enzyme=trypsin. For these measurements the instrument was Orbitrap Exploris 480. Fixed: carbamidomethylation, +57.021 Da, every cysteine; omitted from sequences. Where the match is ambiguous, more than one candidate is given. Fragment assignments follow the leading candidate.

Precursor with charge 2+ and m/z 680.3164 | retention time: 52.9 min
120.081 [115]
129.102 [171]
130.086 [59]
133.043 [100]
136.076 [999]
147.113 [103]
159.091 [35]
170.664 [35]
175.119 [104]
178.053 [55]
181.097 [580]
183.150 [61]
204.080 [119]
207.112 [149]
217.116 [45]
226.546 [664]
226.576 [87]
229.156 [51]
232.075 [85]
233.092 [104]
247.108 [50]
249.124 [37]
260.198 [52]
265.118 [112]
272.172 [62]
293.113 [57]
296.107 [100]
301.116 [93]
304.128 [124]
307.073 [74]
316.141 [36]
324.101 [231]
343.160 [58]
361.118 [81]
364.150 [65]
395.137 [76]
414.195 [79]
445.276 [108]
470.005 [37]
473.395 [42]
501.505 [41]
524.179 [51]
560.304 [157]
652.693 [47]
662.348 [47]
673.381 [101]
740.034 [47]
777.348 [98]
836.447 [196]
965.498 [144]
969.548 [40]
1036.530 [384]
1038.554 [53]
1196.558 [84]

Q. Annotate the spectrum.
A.
147.113	y1
260.198	y2
445.276	y4
560.304	y5
673.381	y6
836.447	y7
965.498	y8
1036.530	y9
1196.558	y10
324.101	b2
395.137	b3
524.179	b4
129.102	y1-H2O
130.086	y1-NH3
296.107	a2
204.080	internal CA-CO
232.075	internal CA
265.118	internal EY-CO
293.113	internal EY
301.116	internal DNA
343.160	internal IDN
361.118	internal CAE
364.150	internal AEY
414.195	internal IDNA
133.043	imm C(cam)
136.076	imm Y

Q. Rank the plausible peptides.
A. YCAEYIDNAIK
Confidence: 0.99